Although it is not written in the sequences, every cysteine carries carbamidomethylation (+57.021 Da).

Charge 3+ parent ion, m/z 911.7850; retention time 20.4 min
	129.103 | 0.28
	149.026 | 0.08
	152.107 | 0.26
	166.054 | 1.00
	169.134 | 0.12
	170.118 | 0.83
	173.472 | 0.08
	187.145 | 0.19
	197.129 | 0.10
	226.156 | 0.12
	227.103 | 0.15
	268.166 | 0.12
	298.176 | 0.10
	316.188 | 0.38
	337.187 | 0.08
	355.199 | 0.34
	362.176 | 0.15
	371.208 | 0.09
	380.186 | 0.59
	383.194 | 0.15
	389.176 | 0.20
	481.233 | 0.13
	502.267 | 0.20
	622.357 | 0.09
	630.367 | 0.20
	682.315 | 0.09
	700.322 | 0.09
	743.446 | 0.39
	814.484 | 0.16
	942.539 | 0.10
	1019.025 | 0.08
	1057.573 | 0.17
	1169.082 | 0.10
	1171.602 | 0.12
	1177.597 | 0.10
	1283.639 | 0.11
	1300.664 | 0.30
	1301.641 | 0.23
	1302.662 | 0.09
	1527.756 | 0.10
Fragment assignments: {"y1": 166.054, "y2": 380.186, "y3": 481.233, "b2": 226.156, "b5": 630.367, "b6": 743.446, "b7": 814.484, "b8": 942.539, "b9": 1057.573, "b10": 1171.602, "b11": 1300.664, "b18++": 1019.025, "b21++": 1177.597, "y2-CH4SO": 316.188, "y2-H2O": 362.176, "b3-H2O": 371.208, "b11-NH3": 1283.639, "b21-NH3++": 1169.082, "internal-PV-CO": 169.134, "internal-PV": 197.129, "internal-EP": 227.103, "internal-PVA": 268.166, "internal-PEK-H2O": 337.187, "internal-PEK": 355.199, "internal-PVAD": 383.194, "internal-PYQL": 502.267, "internal-PEKPVA": 622.357}
Proposed peptides: {"KPYQLIAQDNEPEKPVADSETK(+86.04)M(+15.99)": "probable, 90%"}
Elemental formula: C118H189N29O43S
Backbone bonds with an ion: 12 of 22
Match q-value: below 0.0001
Organism: Mus musculus
Precursor neutral mass: 2732.333 Da

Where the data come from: The sample is from Mus musculus. Protein digestion was performed with trypsin. Instrument: Q Exactive Plus; fragmentation: HCD.